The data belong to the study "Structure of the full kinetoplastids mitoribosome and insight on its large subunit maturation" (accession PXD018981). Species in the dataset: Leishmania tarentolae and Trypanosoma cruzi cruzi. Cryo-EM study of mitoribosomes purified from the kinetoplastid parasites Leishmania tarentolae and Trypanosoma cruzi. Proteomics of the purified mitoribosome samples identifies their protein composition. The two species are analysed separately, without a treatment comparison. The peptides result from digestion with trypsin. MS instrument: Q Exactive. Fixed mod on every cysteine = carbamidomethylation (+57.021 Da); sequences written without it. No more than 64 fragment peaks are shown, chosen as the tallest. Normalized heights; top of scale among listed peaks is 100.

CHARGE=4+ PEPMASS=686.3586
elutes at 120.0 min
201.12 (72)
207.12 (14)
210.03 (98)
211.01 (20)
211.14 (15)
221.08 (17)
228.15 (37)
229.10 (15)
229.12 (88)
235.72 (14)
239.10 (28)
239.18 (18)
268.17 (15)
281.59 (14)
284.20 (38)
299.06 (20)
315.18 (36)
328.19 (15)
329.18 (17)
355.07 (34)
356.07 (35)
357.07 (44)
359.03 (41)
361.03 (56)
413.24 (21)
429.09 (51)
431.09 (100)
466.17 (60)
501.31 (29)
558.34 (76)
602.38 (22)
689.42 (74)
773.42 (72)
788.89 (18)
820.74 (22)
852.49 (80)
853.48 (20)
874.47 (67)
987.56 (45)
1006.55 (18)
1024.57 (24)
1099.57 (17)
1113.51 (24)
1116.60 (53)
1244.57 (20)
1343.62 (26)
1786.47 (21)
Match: ALVEVLQNREEDMVELTSQGPTRK
Estimated confidence: 90%
Chemical formula: C115H196N34O41S
Theoretical neutral mass: 2741.4018 Da
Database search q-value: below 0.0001
Protein: Pentacotripeptide-repeat region of PRORP domain-containing protein (LtaPh_2017200, A0A640KET7)
Observed mass: 2741.405 Da
Peak identities: 284.20 -> b3, 328.19 -> VEV internal, 413.24 -> b4, 501.31 -> y4, 558.34 -> y5, 773.42 -> y7, 874.47 -> y8, 987.56 -> y9, 1099.57 -> y10-NH3, 1116.60 -> y10